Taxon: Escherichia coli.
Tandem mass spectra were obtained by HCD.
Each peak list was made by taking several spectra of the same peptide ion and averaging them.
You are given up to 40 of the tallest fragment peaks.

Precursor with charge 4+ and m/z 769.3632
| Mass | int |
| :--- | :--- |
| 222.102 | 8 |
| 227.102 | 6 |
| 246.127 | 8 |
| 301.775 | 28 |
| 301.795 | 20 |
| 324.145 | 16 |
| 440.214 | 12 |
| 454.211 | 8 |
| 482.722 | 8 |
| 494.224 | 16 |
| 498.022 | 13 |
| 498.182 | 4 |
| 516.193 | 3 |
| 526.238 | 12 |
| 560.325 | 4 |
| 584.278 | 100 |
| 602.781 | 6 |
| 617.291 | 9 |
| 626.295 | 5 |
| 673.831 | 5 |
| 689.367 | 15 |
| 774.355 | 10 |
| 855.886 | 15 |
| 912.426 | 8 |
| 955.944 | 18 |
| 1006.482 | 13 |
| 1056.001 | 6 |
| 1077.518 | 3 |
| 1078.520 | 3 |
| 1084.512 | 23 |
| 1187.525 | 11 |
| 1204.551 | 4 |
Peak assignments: 560.325 (y5), 689.367 (y6), 1204.551 (y11), 602.781 (y11++), 774.355 (y14++), 855.886 (y15++), 912.426 (y16++), 955.944 (y17++), 1056.001 (y19++), 1084.512 (y20++), 584.278 (b5), 454.211 (b7++), 482.722 (b8++), 526.238 (b9++), 626.295 (b11++), 1187.525 (y11-NH3), 617.291 (b11-H2O++), 673.831 (b12-H2O++), 227.102 (int. PE), 324.145 (int. WH), 516.193 (int. PESSD)
Peptide: RPTNDWHGSLSLYTNQPESSDEGATRR
Assignment confidence: 90%
Elemental formula: C128H196N42O47
Monoisotopic mass: 3073.4238 Da
Bond coverage: 11 of 26